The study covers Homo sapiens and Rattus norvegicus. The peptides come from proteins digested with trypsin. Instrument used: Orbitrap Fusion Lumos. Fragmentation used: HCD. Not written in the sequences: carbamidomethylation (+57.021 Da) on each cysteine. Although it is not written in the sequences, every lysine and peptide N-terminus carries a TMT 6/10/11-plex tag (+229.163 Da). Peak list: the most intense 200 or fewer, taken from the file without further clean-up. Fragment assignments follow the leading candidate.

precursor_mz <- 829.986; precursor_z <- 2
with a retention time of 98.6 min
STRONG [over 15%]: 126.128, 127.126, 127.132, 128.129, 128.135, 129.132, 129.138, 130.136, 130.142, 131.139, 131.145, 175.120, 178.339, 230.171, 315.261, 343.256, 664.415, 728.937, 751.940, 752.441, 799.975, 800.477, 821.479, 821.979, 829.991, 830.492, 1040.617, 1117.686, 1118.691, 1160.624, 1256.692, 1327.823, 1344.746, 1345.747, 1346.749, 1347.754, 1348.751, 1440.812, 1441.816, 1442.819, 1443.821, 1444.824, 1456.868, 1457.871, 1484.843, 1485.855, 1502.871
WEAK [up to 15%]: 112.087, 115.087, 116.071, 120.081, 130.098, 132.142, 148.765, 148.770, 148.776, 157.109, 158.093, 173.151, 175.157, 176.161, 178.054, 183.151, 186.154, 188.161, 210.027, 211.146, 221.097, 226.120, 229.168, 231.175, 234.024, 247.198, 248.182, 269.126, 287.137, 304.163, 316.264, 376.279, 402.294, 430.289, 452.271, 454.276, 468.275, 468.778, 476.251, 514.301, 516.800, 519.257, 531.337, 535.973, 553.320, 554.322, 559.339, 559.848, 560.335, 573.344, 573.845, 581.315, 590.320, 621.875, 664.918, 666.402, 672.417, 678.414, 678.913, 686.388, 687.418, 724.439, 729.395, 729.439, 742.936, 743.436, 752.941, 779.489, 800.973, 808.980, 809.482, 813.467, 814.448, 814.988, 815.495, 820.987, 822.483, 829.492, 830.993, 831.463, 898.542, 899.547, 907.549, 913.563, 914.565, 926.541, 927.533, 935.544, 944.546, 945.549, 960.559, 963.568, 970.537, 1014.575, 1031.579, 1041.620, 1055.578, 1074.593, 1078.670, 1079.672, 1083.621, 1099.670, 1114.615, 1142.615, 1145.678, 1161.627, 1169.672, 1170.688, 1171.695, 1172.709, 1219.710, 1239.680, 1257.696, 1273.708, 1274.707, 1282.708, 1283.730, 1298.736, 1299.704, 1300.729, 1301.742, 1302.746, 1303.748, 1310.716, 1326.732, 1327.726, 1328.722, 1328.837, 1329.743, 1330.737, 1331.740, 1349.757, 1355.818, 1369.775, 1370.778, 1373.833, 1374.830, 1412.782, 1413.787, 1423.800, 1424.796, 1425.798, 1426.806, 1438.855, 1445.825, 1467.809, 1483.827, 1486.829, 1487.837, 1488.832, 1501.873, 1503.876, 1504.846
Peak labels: precursor++ 829.991; precursor++ iso1 830.492; y1+ 175.120; cleaved tag 230.171; reporter ion 128.129; reporter ion 127.132; reporter ion 129.132; reporter ion 131.139; reporter ion 130.142; precursor-NH3++ 821.479; precursor-NH3++ iso1 821.979; reporter ion 131.145; reporter ion 128.135; reporter ion 129.138; a8+ 1117.686; reporter ion 127.126; reporter ion 130.136; reporter ion 126.128; a10+ 1327.823; a8+ iso1 1118.691; a1+ 315.261; b1+ 343.256; a3+ 553.320; precursor-H2O++ 820.987; a10+ iso1 1328.837; y11-NH3+ 1299.704; y9+ 1078.670; a6+ 907.549; b8+ 1145.678; b6+ 935.544; b2+ 430.289; y4+ 514.301; precursor++ iso2 830.993; y1-NH3+ 158.093; b3+ 581.315; immonium R-NH3 112.087; y2+ 304.163; y6+ 724.439; y9+ iso1 1079.672; b10+ 1355.818; y2-NH3+ 287.137; a3+ iso1 554.322; y1-H2O+ 157.109; precursor-NH3++ iso2 822.483; cleaved tag iso1 231.175; a2+ 402.294; a1+ iso1 316.264; reporter ion iso1 132.142
Candidate sequences: {"LSELIQPLPLER, carrying a sodium ion in place of a proton (+21.982 Da) at an undetermined site": "90%"}
Precursor neutral mass: 1657.957 Da